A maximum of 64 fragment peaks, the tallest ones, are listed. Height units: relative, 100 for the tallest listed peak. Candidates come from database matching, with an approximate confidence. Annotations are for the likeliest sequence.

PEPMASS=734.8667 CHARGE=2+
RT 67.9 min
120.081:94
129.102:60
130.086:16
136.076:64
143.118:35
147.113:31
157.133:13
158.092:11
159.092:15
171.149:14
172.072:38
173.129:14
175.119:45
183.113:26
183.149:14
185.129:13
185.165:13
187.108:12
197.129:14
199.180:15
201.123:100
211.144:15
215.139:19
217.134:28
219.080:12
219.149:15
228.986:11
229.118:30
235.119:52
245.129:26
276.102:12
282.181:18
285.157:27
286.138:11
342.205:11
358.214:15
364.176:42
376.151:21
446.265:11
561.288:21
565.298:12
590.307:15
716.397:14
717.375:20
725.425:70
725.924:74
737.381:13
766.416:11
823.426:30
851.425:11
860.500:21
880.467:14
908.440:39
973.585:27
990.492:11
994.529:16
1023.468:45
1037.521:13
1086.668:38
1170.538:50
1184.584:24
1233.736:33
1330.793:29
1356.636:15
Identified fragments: {"147.113": "y1", "446.265": "y4", "561.288": "y5", "823.426": "y7", "1037.521": "y9", "1184.584": "y10", "172.072": "b2", "285.157": "b3", "908.440": "b8", "1023.468": "b9", "129.102": "y1-H2O", "130.086": "y1-NH3", "120.081": "F immonium", "136.076": "Y immonium"}
Match: NGIFDVYVDGELK (99%)
Molecular formula: C67H101N15O22 | Calculated monoisotopic mass: 1467.7246 Da | Precursor mass error: -3.9 ppm | Precursor neutral mass: 1467.719 Da

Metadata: Recorded for this sample: organism: Metallosphaera javensis; material: whole cells; treatment: none (host monoculture). Enzyme: trypsin. The spectra come from Orbitrap Exploris 480, and fragmentation was by HCD.